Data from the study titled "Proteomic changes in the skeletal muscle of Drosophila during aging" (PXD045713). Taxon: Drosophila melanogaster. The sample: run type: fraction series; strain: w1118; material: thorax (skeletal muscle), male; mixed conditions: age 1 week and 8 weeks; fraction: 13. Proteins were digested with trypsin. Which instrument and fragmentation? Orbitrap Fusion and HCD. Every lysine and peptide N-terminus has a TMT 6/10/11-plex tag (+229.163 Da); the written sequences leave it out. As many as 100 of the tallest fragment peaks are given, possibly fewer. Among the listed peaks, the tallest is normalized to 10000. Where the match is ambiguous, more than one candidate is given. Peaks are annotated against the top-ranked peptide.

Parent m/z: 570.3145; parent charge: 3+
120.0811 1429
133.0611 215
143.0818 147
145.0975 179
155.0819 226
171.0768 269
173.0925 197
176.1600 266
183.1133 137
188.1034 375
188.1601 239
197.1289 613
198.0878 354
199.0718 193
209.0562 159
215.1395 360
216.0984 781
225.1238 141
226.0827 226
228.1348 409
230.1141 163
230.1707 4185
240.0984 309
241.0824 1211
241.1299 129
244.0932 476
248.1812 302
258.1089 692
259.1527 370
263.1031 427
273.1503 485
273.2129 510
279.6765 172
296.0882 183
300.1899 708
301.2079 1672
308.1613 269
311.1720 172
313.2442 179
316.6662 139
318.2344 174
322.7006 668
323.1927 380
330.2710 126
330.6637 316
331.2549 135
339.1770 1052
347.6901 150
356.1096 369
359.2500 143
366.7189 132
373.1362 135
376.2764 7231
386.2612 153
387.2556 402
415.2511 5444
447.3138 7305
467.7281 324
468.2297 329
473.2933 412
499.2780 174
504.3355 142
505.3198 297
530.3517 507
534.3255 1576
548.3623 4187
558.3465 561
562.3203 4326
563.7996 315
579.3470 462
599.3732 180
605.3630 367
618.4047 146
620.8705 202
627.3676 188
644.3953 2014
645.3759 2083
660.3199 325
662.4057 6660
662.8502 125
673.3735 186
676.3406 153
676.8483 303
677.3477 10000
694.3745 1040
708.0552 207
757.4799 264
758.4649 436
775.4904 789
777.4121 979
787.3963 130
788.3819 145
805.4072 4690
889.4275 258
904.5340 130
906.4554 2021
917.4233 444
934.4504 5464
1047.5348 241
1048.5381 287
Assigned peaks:
y1 +K 376.2764
y2 +A 447.3138
y3 +T 548.3623
y4 +N 662.4057
y5 +I 775.4904
y6 +E 904.5340
b1 +A 301.2079
b2 +N 415.2511
b3 +F 562.3203
b4 +D 677.3477
b5 +Q 805.4072
b6 +E 934.4504
b7 +I 1047.5348
y1-NH3 359.2500
y3-H2O 530.3517
y4-H2O 644.3953
y4-NH3 645.3759
y4-H2O^2+ 322.7006
y4-NH3^2+ 323.1927
y5-H2O 757.4799
y5-NH3 758.4649
b4-NH3 660.3199
b5-H2O 787.3963
b5-NH3 788.3819
b6-NH3 917.4233
a1 273.2129
a2 387.2556
a3 534.3255
a5 777.4121
a6 906.4554
internal TA-CO 145.0975
internal TA-H2O 155.0819
internal TA 173.0925
internal NT-CO 188.1034
internal NT-H2O 198.0878
internal NT 216.0984
internal IN 228.1348
internal QE-CO 230.1141
internal QE-H2O 240.0984
internal DQ 244.0932
internal QE 258.1089
internal FD 263.1031
internal DQE 373.1362
imm F 120.0811
cleaved tag 230.1707
b7 isotope 1048.5381
Possible peptides:
#1 ANFDQEINTAK, very strong
Modifications: only the fixed ones; Molecular formula: C69[13C]8H123N17[15N]2O24; Calculated mass: 1707.9197 Da; Precursor error: +1.1 ppm; Explained intensity: 83%; Bonds covered: 10 of 10; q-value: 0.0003; Order not fixed by the main ion series: none